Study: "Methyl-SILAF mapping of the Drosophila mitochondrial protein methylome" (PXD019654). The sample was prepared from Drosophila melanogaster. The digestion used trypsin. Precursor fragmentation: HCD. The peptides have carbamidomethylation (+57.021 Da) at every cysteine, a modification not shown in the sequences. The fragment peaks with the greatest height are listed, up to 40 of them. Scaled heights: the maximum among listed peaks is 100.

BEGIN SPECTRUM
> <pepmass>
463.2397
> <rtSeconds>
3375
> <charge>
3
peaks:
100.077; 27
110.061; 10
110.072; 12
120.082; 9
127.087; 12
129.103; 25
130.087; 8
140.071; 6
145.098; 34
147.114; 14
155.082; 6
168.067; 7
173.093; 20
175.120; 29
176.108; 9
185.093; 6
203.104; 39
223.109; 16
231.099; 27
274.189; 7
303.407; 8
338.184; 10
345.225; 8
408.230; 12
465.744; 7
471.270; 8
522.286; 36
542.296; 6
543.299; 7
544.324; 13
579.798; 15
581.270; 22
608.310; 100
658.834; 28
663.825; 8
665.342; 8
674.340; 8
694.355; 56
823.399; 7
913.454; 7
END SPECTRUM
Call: ATGDIDRDAQAVR
Confidence: 0.99
Modifications: none | Theoretical neutral mass: 1386.6852 Da | Explained intensity: 54% | Backbone bonds with an ion: 10 of 12 | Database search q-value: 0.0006 | Neutral mass: 1386.697 Da | Order not fixed by the main ion series: R7-D8, A9-Q10
Ions assigned:
- y1, 175.12
- y2, 274.19
- y3, 345.23
- y5, 544.32
- y7²⁺, 408.23
- y8²⁺, 465.74
- y9²⁺, 522.29
- y10²⁺, 579.80
- y11²⁺, 608.31
- y12²⁺, 658.83
- b2, 173.09
- y8-NH3, 913.45
- b2-H2O, 155.08
- a2, 145.10
- parent²⁺, 694.36